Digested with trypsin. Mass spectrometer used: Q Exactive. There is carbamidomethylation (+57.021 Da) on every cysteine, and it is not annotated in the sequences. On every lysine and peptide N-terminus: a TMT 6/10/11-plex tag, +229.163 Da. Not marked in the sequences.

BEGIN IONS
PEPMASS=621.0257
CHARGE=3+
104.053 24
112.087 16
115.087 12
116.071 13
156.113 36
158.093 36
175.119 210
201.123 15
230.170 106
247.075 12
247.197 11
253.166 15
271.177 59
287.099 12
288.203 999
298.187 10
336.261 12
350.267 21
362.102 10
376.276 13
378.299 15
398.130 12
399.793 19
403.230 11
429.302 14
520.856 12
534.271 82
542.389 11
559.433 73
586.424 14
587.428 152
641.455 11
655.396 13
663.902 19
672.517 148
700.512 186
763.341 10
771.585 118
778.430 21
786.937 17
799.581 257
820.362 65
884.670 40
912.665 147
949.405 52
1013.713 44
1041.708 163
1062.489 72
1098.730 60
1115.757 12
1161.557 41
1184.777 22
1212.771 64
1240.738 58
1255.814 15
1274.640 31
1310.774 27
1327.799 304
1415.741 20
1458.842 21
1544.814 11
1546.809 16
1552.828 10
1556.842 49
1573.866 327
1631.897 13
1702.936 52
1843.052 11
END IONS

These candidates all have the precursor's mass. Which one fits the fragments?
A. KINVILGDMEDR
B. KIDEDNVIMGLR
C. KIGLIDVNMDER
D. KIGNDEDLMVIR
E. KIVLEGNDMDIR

E
In terms of matched b and y ions, the counts are 5 for A, 7 for B, 7 for C, 7 for D and 20 for E.

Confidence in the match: 99%
Assigned peaks: 104.053 is imm. M; 112.087 is imm. R-17; 158.093 is y1-17; 175.119 is y1; 230.170 is whole tag; 247.075 is int(DM); 271.177 is y2-17; 287.099 is int(GND); 288.203 is y2; 362.102 is int(DMD); 403.230 is y3; 534.271 is y4; 559.433 is a1; 587.428 is b1; 655.396 is b8-18^2; 672.517 is a2; 700.512 is b2; 763.341 is y6; 771.585 is a3; 778.430 is b10-18^2; 799.581 is b3; 820.362 is y7; 884.670 is a4; 912.665 is b4; 949.405 is y8; 1013.713 is a5; 1041.708 is b5; 1062.489 is y9; 1098.730 is b6; 1161.557 is y10; 1184.777 is a7; 1212.771 is b7; 1274.640 is y11; 1310.774 is b8-17; 1327.799 is b8; 1458.842 is b9; 1556.842 is b10-17; 1573.866 is b10